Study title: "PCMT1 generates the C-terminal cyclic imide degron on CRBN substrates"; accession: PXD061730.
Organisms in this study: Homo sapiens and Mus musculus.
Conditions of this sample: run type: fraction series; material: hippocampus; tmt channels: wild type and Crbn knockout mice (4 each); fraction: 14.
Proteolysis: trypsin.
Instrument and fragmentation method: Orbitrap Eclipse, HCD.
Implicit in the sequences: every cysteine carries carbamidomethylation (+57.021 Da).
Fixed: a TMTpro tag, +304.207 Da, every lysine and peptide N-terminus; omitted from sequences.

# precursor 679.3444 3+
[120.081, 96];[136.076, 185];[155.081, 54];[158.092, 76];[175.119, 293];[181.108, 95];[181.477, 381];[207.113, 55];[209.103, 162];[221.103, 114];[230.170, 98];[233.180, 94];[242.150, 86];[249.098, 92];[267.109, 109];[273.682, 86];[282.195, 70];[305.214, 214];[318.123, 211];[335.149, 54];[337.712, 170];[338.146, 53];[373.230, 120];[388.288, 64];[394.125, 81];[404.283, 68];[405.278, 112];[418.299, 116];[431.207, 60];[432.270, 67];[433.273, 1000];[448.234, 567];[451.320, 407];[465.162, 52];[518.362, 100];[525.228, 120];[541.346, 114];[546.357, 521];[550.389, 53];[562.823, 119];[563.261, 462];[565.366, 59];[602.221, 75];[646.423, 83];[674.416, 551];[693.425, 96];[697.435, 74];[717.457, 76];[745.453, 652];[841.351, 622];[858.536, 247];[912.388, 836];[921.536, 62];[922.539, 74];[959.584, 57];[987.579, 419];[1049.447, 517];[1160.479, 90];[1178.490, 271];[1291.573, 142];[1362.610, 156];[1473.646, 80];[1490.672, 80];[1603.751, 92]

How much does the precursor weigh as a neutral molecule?
That works out to 2035.011 Da: (m/z − 1.00728) × 3.

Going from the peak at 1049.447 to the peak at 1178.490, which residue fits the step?
The residue mass of glutamate (E) is 129.043, which matches the gap of 129.043.

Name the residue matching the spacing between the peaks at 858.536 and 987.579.
The separation is 129.043, consistent with glutamate (E) at residue mass 129.043.

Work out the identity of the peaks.
175.119 y(1)+
335.149 y(2)+
448.234 y(3)+
563.261 y(4)+
841.351 y(6)+
912.388 y(7)+
1049.447 y(8)+
525.228 y(8)++
1178.490 y(9)+
1291.573 y(10)+
1362.610 y(11)+
1490.672 y(12)+
1603.751 y(13)+
433.273 b(1)+
546.357 b(2)+
674.416 b(3)+
745.453 b(4)+
858.536 b(5)+
987.579 b(6)+
562.823 b(7)++
158.092 y(1)-NH3+
318.123 y(2)-NH3+
431.207 y(3)-NH3+
1160.479 y(9)-H2O+
1473.646 y(12)-NH3+
405.278 a(1)+
518.362 a(2)+
646.423 a(3)+
717.457 a(4)+
959.584 a(6)+
181.108 int(HA-CO)
209.103 int(HA)
242.150 int(IQ)
249.098 int(EH-H2O)
267.109 int(EH)
338.146 int(EHA)
394.125 int(YDD)
465.162 int(AYDD)
136.076 imm(Y)
305.214 intact tag

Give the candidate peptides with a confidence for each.
QIQALEHAYDDLCR
Conf.: confident, 99%
Could also be: none in contention

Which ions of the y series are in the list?
y1, y2, y3, y4, y6, y7, y8, y9, y10, y11, y12 and y13.

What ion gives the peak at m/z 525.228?
m/z: 525.228 | Ion: y(8)++ | Description: the last 8 residues (HAYDDLCR), charge 2+

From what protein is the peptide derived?
Ubiquitin-like modifier-activating enzyme ATG7 (Atg7, Q9D906, Mus musculus), residues 172 to 185.

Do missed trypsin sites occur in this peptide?
No.